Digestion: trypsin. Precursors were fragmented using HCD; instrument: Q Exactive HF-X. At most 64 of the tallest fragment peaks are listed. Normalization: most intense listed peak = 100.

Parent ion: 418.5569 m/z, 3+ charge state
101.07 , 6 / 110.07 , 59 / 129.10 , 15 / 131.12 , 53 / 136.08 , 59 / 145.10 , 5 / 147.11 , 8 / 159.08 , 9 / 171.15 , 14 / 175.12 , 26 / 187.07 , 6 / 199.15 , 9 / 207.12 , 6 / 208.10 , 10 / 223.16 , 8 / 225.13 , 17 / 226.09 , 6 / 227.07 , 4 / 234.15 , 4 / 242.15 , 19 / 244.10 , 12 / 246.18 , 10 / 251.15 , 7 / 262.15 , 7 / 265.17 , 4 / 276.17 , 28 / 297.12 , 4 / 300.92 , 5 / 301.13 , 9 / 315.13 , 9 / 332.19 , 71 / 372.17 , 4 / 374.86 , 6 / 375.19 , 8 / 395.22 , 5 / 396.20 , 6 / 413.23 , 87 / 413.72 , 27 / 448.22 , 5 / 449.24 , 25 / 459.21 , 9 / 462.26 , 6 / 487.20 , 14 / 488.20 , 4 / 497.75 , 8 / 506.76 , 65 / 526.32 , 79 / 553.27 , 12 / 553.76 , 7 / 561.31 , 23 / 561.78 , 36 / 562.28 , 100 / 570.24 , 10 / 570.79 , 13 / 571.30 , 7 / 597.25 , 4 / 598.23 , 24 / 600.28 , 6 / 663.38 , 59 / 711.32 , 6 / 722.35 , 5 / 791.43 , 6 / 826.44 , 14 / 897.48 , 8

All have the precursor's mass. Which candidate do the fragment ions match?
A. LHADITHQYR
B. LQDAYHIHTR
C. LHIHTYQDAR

B
A count of matched b and y ions gives 3 for A, 14 for B and 3 for C.

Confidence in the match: 0.99
Matched peaks:
y1	175.12
y2	276.17
y3	413.23
y3++	207.12
y4	526.32
y5	663.38
y5++	332.19
y6	826.44
y6++	413.72
y7	897.48
y7++	449.24
y8++	506.76
y9++	570.79
b2	242.15
y3-H2O	395.22
y3-NH3	396.20
y8-H2O++	497.75
y9-H2O++	561.78
y9-NH3++	562.28
b2-NH3	225.13
b6-NH3	711.32
internal-DA-CO	159.08
internal-DA	187.07
internal-HI-CO	223.16
internal-QD	244.10
internal-HI	251.15
internal-YH	301.13
internal-QDA	315.13
internal-AYH	372.17
internal-DAYH	487.20
Q immonium	101.07
H immonium	110.07
Y immonium	136.08